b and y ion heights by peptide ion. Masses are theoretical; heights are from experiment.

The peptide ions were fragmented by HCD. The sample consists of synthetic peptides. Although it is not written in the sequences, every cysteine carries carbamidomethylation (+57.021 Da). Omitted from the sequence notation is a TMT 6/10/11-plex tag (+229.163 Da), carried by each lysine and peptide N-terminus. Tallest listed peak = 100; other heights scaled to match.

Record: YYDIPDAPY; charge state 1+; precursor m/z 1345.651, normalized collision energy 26
[
{279.13, 3.0} (y2)
{393.23, 5.0} (b1)
{556.30, 7.0} (b2)
{562.25, 6.0} (y5)
{671.32, 78.0} (b3)
{675.33, 3.0} (y6)
{784.41, 100.0} (b4)
{881.46, 4.0} (b5)
{996.49, 62.0} (b6)
{1067.52, 54.0} (b7)
{1164.58, 4.0} (b8)
]

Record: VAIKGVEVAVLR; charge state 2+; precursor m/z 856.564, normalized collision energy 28
[
{175.12, 76.0} (y1)
{288.20, 10.0} (y2)
{329.24, 100.0} (b1)
{400.28, 39.0} (b2)
{458.31, 6.0} (y4)
{513.36, 21.0} (b3)
{557.38, 40.0} (y5)
{578.38, 36.0} (b7++)
{600.39, 11.0} (y9++)
{627.91, 35.0} (b8++)
{656.93, 11.0} (y10++)
{663.43, 83.0} (b9++)
{686.42, 12.0} (y6)
{692.45, 45.0} (y11++)
{712.97, 64.0} (b10++)
{769.51, 27.0} (b11++)
{842.51, 33.0} (y8)
{870.62, 23.0} (b4)
{927.64, 9.0} (b5)
{1026.71, 10.0} (b6)
{1155.75, 28.0} (b7)
{1199.77, 34.0} (y9)
{1254.82, 10.0} (b8)
{1312.85, 22.0} (y10)
{1325.86, 19.0} (b9)
{1383.89, 66.0} (y11)
{1424.92, 14.0} (b10)
{1538.01, 24.0} (b11)
]

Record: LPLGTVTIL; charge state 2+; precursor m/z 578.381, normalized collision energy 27
[
{132.10, 11.8} (y1)
{245.19, 44.1} (y2)
{343.25, 11.8} (b1)
{346.23, 8.8} (y3)
{553.39, 20.6} (b3)
{610.41, 23.5} (b4)
{711.46, 73.5} (b5)
{810.53, 67.7} (b6)
{911.58, 100.0} (b7)
]

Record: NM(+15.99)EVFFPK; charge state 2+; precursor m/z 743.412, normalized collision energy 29
[
{344.21, 16.0} (b1)
{376.28, 8.0} (y1)
{473.33, 100.0} (y2)
{491.25, 7.0} (b2)
{620.29, 16.0} (b3)
{620.40, 28.0} (y3)
{719.36, 24.0} (b4)
{767.47, 35.0} (y4)
{866.43, 20.0} (b5)
{995.58, 8.0} (y6)
{1013.50, 43.0} (b6)
{1142.61, 6.0} (y7)
]